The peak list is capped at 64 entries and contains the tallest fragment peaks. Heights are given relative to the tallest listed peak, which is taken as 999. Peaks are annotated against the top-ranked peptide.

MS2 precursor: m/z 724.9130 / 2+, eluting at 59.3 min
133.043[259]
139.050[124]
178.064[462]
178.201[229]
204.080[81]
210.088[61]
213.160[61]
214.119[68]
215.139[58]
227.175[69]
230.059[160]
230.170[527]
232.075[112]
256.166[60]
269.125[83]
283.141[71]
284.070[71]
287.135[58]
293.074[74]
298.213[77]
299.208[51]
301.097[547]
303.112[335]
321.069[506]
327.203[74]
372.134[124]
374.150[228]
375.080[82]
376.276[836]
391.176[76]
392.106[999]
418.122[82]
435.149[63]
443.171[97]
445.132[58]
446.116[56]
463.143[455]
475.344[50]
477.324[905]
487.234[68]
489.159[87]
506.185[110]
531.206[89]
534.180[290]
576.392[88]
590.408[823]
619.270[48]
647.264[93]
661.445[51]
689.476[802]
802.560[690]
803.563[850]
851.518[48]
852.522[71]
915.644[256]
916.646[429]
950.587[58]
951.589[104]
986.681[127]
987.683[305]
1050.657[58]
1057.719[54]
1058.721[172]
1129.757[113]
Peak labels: 133.043 -> a1, 204.080 -> int C[+57.0215]A-CO, 213.160 -> int IV, 214.119 -> int AAA, 215.139 -> int LT, 227.175 -> int II, 230.170 -> whole tag, 232.075 -> int C[+57.0215]A, 256.166 -> int AAI, 293.074 -> a2, 298.213 -> int AII, 303.112 -> int C[+57.0215]AA, 321.069 -> b2, 327.203 -> int AAAI, 374.150 -> int C[+57.0215]AAA, 376.276 -> y1, 392.106 -> b3, 435.149 -> a4, 445.132 -> b4-H2O, 463.143 -> b4, 477.324 -> y2, 506.185 -> a5, 534.180 -> b5, 590.408 -> y3, 619.270 -> a6, 647.264 -> b6, 689.476 -> y4, 802.560 -> y5, 915.644 -> y6, 986.681 -> y7, 1057.719 -> y8
Best hit: C[+57.0215]C[+57.0215]AAAIIVLTK[+229.1629]
Confidence in the match: near certain, 99%
Not ruled out: none
Modified residues: carbamidomethylation on C1, carbamidomethylation on C2 and a TMT 6/10/11-plex tag on K11; Calculated mass: 1447.8094 Da; Precursor mass error: +1.4 ppm; Bonds covered: 9 of 10; Source protein: Pyruvate kinase PKLR (Pklr, P53657); Observed mass: 1447.811 Da; Order not shown by the fragments: none

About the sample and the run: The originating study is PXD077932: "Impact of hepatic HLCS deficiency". This sample is of Mus musculus origin. The protein sample was treated with trypsin for digestion. Precursors were fragmented using HCD; instrument: Orbitrap Fusion Lumos.